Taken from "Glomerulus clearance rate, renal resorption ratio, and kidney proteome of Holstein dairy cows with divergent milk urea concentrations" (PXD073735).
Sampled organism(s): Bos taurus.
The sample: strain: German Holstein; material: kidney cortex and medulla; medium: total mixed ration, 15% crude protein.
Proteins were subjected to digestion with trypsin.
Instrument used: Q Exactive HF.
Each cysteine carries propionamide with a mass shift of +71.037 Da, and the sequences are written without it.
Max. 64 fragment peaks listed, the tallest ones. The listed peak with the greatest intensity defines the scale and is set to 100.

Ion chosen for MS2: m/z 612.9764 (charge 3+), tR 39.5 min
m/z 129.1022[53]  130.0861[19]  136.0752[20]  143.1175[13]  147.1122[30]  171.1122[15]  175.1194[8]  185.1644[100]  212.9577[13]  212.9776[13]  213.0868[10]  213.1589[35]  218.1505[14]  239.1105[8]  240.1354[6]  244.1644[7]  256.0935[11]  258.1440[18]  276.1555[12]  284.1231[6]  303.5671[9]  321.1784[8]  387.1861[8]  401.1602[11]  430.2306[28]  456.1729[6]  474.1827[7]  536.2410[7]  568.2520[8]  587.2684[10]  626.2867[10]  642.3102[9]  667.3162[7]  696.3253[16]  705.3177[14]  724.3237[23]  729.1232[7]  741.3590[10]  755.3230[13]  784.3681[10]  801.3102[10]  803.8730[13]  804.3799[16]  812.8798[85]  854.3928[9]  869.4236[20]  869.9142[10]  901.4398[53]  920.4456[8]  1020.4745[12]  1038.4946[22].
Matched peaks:
y1+ +K: 147.1122
y2+ +E: 276.1555
y5+ +HYE: 705.3177
y6+ +V: 804.3799
y7+ +P: 901.4398
y8+ +H: 1038.4946
y13++: 784.3681
y14++ +G: 812.8798
y15++ +L: 869.4236
b2+ +VL: 213.1589
y1-H2O+: 129.1022
y1-NH3+: 130.0861
y2-H2O+: 258.1440
y3-H2O+: 387.1861
y8-H2O+: 1020.4745
y14-H2O++: 803.8730
a2+: 185.1644
int LG-CO: 143.1175
int LG: 171.1122
int PVHYE: 626.2867
immonium Y: 136.0752
Proposed sequence: VLGSQ[Deamidated]EALHPVHYEEK (good)
Chemical formula: C82H125N21O27 | Theoretical neutral mass: 1835.9054 Da | Precursor error: +1.1 ppm | Measured neutral mass: 1835.907 Da | Residues whose order the peaks leave open: S4-L8, H12-E14